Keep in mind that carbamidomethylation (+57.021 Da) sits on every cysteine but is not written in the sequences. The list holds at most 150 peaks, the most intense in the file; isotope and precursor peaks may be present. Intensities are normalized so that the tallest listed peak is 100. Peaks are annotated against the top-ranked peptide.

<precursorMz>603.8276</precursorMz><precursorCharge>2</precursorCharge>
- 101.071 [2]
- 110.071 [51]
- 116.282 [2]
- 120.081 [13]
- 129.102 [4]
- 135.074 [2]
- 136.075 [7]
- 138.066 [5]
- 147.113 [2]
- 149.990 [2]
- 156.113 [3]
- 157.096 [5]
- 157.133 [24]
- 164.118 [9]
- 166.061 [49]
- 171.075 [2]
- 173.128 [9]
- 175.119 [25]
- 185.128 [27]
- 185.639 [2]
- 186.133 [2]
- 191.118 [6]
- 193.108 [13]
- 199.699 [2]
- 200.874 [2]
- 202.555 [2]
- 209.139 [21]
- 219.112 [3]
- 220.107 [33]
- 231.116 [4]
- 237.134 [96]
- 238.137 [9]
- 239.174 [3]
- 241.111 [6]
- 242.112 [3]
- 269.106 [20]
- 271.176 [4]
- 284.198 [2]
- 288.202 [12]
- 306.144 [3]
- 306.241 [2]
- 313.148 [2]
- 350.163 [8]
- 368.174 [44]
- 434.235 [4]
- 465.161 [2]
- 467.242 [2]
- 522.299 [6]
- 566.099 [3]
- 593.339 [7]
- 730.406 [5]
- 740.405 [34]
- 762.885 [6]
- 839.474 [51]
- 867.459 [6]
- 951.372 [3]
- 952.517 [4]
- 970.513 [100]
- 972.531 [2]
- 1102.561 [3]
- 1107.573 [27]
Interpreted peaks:
- 175.119: y1 +R
- 288.202: y2 +I
- 522.299: y4 +SF
- 593.339: y5 +A
- 740.405: y6 +F
- 839.474: y7 +V
- 970.513: y8 +M
- 1107.573: y9 +H
- 237.134: b2 +VH
- 368.174: b3 +M
- 467.242: b4 +V
- 271.176: y2-NH3
- 350.163: b3-H2O
- 209.139: a2
- 191.118: int FA-CO
- 219.112: int FA
- 231.116: int MV
- 241.111: int HM-CO
- 269.106: int HM
- 306.144: int FAS
- 110.071: Imm-H
- 120.081: Imm-F
- 238.137: b2 13C
Top candidate: VHMVFASFIR
Chance of being right: 99%
Modifications: none
Elemental formula: C57H87N15O12S
Precursor error: +2.2 ppm
Cleavages seen: 8 of 9
Protein match: Pyruvate kinase (DASC09_000290, A0AAV5QDD5)
Location: 212-221
Stretches of unproven order: S7-F8

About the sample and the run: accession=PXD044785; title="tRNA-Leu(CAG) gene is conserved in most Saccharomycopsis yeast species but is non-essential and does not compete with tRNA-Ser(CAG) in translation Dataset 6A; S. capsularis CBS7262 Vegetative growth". The biological source of the sample is Saccharomycopsis capsularis. Sample conditions: strain: CBS7262; material: cells; time: vegetative growth, 3 days; medium: YPD agar. The peptides come from proteins digested with trypsin. These spectra were measured on Q Exactive. Note that fragments of known charge are reported as if singly charged.